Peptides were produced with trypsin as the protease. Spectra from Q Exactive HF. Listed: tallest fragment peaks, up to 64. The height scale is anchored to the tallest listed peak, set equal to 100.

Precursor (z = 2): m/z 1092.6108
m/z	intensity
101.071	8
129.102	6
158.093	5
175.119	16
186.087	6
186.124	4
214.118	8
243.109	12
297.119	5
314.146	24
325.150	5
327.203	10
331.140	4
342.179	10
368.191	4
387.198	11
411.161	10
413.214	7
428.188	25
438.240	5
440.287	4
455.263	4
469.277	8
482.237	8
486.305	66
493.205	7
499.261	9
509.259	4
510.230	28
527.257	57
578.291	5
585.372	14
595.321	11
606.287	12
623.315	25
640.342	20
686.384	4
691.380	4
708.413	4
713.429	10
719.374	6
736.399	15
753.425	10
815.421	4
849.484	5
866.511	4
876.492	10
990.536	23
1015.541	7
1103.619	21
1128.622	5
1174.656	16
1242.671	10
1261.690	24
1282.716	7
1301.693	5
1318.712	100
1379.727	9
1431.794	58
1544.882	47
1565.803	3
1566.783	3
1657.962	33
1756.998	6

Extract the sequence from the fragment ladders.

The precursor sits at m/z 1092.6108 with charge 2+, so the neutral mass is 2183.207 Da.

Stepping through the y ions from the C-terminus, beginning from water plus a proton (19.018):
y1 175.119: +156.101 = R
y? 486.305: +311.186 = unidentified residues
y? 585.372: +99.067 = V
y? 713.429: +128.057 = Q
y? 876.492: +163.063 = Y
y? 990.536: +114.044 = N
y? 1103.619: +113.083 = L/I
y? 1174.656: +71.037 = A
y? 1261.690: +87.034 = S
y? 1318.712: +57.022 = G
y? 1431.794: +113.082 = L/I
y? 1544.882: +113.088 = L/I
y? 1657.962: +113.080 = L/I
Gap between the last y ion and the whole peptide (MH+): 526.25 = unidentified residues

b series from the N-terminal end, starting value H+ (1.007):
b2 186.087: +185.080 = possibly A + N, or G + Q (order not shown)
b3 314.146: +128.059 = Q
b4 428.188: +114.042 = N
b5 527.257: +99.069 = V
b6 640.342: +113.085 = L/I
b7 753.425: +113.083 = L/I
b8 866.511: +113.086 = L/I

These steps get as far as <gap 185.080>QNVLLLGSALNYQV<gap 311.186>R, leaving the gaps open. Each L may be isoleucine.

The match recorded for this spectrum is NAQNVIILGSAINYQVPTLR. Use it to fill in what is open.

Gap 185.080 -> NA (185.080)
Gap 311.186 -> PTL (311.185)
Calculated mass 2183.206 Da; observed 2183.207 Da.

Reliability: 0.99
Peak identities:
- 1318.712: y12
- 486.305: y4
- 1431.794: y13
- 527.257: b5
- 1544.882: y14
- 1657.962: y15
- 510.230: b5-17
- 623.315: b6-17
- 428.188: b4
- 1261.690: y11
- 314.146: b3
- 990.536: y8
- 1103.619: y9
- 640.342: b6
- 1174.656: y10
- 175.119: y1
- 736.399: b7-17
- 585.372: y5
- 243.109: QN internal
- 753.425: b7
- 342.179: QNV internal
- 411.161: b4-17
- 327.203: NVI internal
- 876.492: y7
- 713.429: y6
- 499.261: a5
- 214.118: NV internal
- 469.277: y4-17
- 101.071: imm Q
- 413.214: AQNV internal
- 186.087: b2
- 297.119: b3-17
- 849.484: b8-17
- 158.093: a2
- 1301.693: y12-17
- 455.263: QNVI internal
- 866.511: b8
- 186.124: NV-28 internal
- 440.287: NVII internal